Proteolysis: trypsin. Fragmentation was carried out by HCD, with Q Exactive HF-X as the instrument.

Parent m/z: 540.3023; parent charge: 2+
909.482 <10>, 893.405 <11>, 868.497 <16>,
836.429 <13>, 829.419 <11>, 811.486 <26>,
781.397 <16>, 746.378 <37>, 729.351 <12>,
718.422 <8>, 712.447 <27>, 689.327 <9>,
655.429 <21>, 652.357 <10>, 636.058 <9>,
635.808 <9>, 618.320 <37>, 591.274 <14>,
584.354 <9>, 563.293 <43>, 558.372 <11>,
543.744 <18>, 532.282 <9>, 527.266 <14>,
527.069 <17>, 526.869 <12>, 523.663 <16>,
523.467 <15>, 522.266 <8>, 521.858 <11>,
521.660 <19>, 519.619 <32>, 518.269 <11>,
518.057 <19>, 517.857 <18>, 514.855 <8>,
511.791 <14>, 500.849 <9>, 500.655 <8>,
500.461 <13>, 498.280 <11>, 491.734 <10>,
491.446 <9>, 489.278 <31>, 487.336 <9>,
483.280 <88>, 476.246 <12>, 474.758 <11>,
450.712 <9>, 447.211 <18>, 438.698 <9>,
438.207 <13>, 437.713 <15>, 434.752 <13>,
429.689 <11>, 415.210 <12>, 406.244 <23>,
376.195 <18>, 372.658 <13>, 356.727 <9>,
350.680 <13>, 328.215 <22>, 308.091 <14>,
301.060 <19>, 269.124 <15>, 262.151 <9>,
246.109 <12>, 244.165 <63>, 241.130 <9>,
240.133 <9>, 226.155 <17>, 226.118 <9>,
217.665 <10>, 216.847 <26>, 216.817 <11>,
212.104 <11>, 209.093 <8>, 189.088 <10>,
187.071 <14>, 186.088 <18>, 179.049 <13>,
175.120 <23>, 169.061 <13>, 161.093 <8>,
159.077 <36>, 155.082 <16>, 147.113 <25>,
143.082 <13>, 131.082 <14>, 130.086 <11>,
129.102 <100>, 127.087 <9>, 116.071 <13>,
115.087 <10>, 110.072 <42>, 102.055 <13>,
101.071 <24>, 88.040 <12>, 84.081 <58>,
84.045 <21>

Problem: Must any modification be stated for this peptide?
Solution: No, there is none to report.

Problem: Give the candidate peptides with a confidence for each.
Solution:
1. GGPGPSQRVPK - 99%

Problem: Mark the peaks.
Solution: {"147.113": "y1", "244.165": "y2", "811.486": "y7", "406.244": "y7(2+)", "868.497": "y8", "434.752": "y8(2+)", "483.280": "y9(2+)", "511.791": "y10(2+)", "212.104": "b3", "269.124": "b4", "836.429": "b9", "129.102": "y1-H2O", "130.086": "y1-NH3", "226.155": "y2-H2O", "474.758": "y9-NH3(2+)", "241.130": "a4", "84.045": "imm(Q-NH3)", "84.081": "imm(K-NH3)", "101.071": "imm(Q)"}